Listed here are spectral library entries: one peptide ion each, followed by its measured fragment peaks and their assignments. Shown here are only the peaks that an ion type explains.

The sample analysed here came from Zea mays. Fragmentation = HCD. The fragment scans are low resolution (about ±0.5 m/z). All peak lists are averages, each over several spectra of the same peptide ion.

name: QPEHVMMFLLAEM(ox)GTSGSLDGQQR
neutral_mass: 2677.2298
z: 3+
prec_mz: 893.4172
productMz: [175.13,355.22,474.33,488.31,489.24,500.82,557.44,574.38,591.52,603.43,649.53,716.56,783.47,803.50,804.36,860.54,861.47,887.86,947.55,948.51,1000.58,1048.62,1049.56,1105.65,1106.60,1113.71,1209.71]
intensity: [62,19,20,100,26,35,46,27,18,42,23,38,19,39,21,92,40,38,66,24,25,34,20,97,38,39,29]
ion: ["y1","b3","b4-H2O or y9(2+)","y4","y4 isotope","b8(2+)","b9(2+)","b5-NH3","b5","y5","b11(2+)","y6","y15(2+)","y7","y7 isotope","y8","y8 isotope","precursor-H2O(3+)","y9","y9 isotope","b8","y10","y10 isotope","y11","y11 isotope","b9","b10-NH3"]
ID confidence: almost certain

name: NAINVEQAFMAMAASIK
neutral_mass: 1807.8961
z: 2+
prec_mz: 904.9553
productMz: [282.23,329.23,385.27,471.31,489.39,691.49,692.47,822.53,823.54,969.59,970.57,1040.63,1151.64,1152.64,1168.66,1169.66,1297.71,1298.71,1396.78,1397.77,1510.82,1511.84]
intensity: [36,9,12,11,42,50,26,53,31,67,39,63,20,14,48,35,100,71,30,25,55,45]
ion: ["b3-NH3","y3-H2O","a4","y5-H2O","y5","y7","y7 isotope","y8","y8 isotope","y9","y9 isotope","y10","y11-NH3","y11-NH3 isotope","y11","y11 isotope","y12","y12 isotope","y13","y13 isotope","y14","y14 isotope"]
ID confidence: almost certain